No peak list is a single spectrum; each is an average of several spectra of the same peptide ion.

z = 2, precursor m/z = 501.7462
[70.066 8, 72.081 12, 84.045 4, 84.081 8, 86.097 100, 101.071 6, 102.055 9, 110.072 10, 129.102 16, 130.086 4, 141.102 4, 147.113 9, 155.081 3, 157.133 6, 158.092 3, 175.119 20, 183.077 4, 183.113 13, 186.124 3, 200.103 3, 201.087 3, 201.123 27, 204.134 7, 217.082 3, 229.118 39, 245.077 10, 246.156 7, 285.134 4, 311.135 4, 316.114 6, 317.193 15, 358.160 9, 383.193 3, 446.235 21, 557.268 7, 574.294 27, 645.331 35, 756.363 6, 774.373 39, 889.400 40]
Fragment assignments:
- y1+, 175.119
- y2+, 246.156
- y3+, 317.193
- y4+, 446.235
- y5+, 574.294
- y6+, 645.331
- y7+, 774.373
- y8+, 889.400
- b2+, 229.118
- b3+, 358.160
- y1-NH3+, 158.092
- y7-H2O+, 756.363
- a2+, 201.123
- int. EA-H2O, 183.077
- int. AQ, 200.103
- int. EA, 201.087
- int. DE-CO, 217.082
- int. DE, 245.077
- int. DEA, 316.114
- imm(E-H2O), 84.045
- imm(L/I), 86.097
- imm(Q), 101.071
- imm(E), 102.055
Interpretation: LDEAQEAAR - almost certain
Theoretical neutral mass: 1001.4778 Da | Matched intensity: 79% | Residues whose order the peaks leave open: none

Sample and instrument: Organism: Escherichia coli. Spectra were acquired by HCD fragmentation.